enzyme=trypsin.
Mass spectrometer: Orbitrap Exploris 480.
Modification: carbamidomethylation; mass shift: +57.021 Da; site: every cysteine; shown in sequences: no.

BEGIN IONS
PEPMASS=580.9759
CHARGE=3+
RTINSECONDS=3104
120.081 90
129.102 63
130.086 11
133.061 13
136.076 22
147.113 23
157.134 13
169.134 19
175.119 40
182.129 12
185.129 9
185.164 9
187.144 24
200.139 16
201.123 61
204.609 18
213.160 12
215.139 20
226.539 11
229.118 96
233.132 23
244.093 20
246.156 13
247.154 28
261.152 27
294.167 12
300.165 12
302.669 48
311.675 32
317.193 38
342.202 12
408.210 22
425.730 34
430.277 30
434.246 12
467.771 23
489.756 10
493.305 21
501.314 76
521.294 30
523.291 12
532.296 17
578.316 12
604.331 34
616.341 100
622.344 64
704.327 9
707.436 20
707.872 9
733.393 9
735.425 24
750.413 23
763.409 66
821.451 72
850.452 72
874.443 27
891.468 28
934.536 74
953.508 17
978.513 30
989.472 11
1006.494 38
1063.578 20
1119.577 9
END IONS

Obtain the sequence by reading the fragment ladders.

Charge 3+ and m/z 580.9759 put the neutral mass of the precursor at 1739.906 Da.

The y ladder begins at 19.018 (water plus a proton) and is read from the C-terminus:
y1 175.119: +156.101 = R
y2 246.156: +71.037 = A
y3 317.193: +71.037 = A
y4 430.277: +113.084 = L/I
y5 501.314: +71.037 = A
y6 616.341: +115.027 = D
y7 763.409: +147.068 = F
y8 891.468: +128.059 = Q
y9 1006.494: +115.026 = D
y10 1119.577: +113.083 = L/I
From the end of the y ladder to the whole peptide (MH+): 621.34 = a gap that this step does not resolve

The b series is read from the N-terminus and starts from a proton (1.007):
b2 294.167: +293.160 = perhaps H + R (order unknown)
b3 408.210: +114.043 = N
b4 521.294: +113.084 = L/I
b5 622.344: +101.050 = T
b6 735.425: +113.081 = L/I
b7 850.452: +115.027 = D
b8 978.513: +128.061 = Q

These steps get as far as [293.160 Da]NLTLDQFDALAAR, leaving the gaps open. L stands for leucine or isoleucine, which have the same mass.

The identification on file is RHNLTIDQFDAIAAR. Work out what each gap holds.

- RH: calculated 293.160, observed 293.160
Total: 1739.907 Da calculated, 1739.906 Da from the precursor.

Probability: 0.99
Annotated peaks:
175.119 y1 +R
246.156 y2 +A
317.193 y3 +A
430.277 y4 +I
501.314 y5 +A
616.341 y6 +D
763.409 y7 +F
891.468 y8 +Q
1006.494 y9 +D
1119.577 y10 +I
294.167 b2 +RH
408.210 b3 +N
204.609 b3^2+
521.294 b4 +L
261.152 b4^2+
622.344 b5 +T
311.675 b5^2+
735.425 b6 +I
850.452 b7 +D
425.730 b7^2+
978.513 b8 +Q
489.756 b8^2+
300.165 y3-17
874.443 y8-17
989.472 y9-17
604.331 b5-18
302.669 b5-18^2+
157.134 internal AI-28
185.129 internal AI
187.144 internal LT-28
201.123 internal ID-28
215.139 internal LT
229.118 internal ID
244.093 internal DQ
120.081 imm(F)